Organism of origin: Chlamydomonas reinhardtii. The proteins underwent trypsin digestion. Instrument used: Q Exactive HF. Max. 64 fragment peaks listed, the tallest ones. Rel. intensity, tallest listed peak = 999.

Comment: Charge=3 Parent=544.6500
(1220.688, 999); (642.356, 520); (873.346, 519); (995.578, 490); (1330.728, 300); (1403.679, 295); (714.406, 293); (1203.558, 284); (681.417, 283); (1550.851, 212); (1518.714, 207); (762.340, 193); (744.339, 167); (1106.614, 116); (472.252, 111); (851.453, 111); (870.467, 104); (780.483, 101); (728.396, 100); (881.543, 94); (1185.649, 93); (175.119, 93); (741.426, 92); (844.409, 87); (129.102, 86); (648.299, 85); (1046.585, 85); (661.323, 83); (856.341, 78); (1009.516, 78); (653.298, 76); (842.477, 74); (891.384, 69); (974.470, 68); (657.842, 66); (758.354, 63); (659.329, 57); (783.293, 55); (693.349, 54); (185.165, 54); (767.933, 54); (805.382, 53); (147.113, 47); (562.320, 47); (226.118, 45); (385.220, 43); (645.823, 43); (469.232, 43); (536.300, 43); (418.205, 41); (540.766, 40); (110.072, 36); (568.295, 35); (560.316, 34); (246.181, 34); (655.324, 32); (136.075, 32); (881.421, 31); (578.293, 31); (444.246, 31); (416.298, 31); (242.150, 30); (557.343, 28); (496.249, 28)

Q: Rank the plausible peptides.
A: LGLQPQNTVHQLKR (99%)

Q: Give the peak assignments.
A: {"1220.688": "y10", "995.578": "y8", "1330.728": "y11-H2O", "681.417": "y5", "1106.614": "y9-NH3", "780.483": "y6", "175.119": "y1", "562.320": "y9^2", "110.072": "immonium H", "416.298": "y3"}

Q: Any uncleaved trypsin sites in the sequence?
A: 1, C-terminal to K13.

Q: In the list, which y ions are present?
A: y1, y3, y5, y6, y8, y9 and y10.

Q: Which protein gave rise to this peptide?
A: Uncharacterized protein (CHLRE_16g677000v5, A0A2K3CVB0), residues 30 to 43.

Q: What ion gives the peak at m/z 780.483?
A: The peak at m/z 780.483 is y6: the last 6 residues (VHQLKR), charge 1+.